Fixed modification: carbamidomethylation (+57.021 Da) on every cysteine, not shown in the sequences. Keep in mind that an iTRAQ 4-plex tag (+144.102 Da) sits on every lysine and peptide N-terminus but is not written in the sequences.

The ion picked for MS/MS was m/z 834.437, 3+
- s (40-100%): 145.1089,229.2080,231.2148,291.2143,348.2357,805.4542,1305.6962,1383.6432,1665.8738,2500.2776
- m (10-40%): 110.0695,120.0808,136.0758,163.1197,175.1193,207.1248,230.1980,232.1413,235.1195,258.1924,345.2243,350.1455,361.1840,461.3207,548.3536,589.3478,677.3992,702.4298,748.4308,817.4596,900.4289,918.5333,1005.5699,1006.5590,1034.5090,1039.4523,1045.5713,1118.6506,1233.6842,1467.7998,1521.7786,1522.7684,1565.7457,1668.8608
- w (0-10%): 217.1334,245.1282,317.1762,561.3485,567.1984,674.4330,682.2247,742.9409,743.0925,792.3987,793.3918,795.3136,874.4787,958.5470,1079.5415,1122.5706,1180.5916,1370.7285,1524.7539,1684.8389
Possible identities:
  LSPFLN(+0.98)GCPHDLSLGAESLGK: 0.99
Modified residues: deamidation on N6 | Calculated mass: 2500.2875 Da | Explained intensity: 56% | Bond coverage: 19 of 20 | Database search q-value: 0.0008 | Protein's organism: Neisseria gonorrhoeae | Precursor neutral mass: 2500.289 Da | Stretches of unproven order: P3-F4
Fragment annotation: 110.0695: H immonium, 120.0808: F immonium, 145.1089: intact tag, 207.1248: int(PH-CO), 217.1334: int(PF-CO), 230.1980: a1, 235.1195: int(PH), 245.1282: int(PF), 258.1924: b1, 291.2143: y1, 345.2243: b2, 348.2357: y2, 350.1455: int(PHD), 461.3207: y3, 548.3536: y4, 561.3485: a4, 589.3478: b4, 674.4330: a5, 677.3992: y5, 702.4298: b5, 748.4308: y6, 792.3987: b13²⁺, 805.4542: y7, 817.4596: b6, 874.4787: b7, 900.4289: y16²⁺, 918.5333: y8, 1005.5699: y9, 1034.5090: b8, 1118.6506: y10, 1122.5706: y20²⁺, 1233.6842: y11, 1370.7285: y12, 1383.6432: b11, 1467.7998: y13, 1565.7457: b13-H2O, 1684.8389: y15

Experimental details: The sample derives from Neisseria gonorrhoeae. Conditions of this sample: material: cells; medium: GC agar; time: 20 h growth; extract: whole-cell lysate, tryptic peptides; itraq channels: reference strain ATCC 49226 (114) and three cephalosporin-resistant clinical isolates (115, 116, 117). Cleavage enzyme: trypsin. Instrument for these spectra: Q Exactive.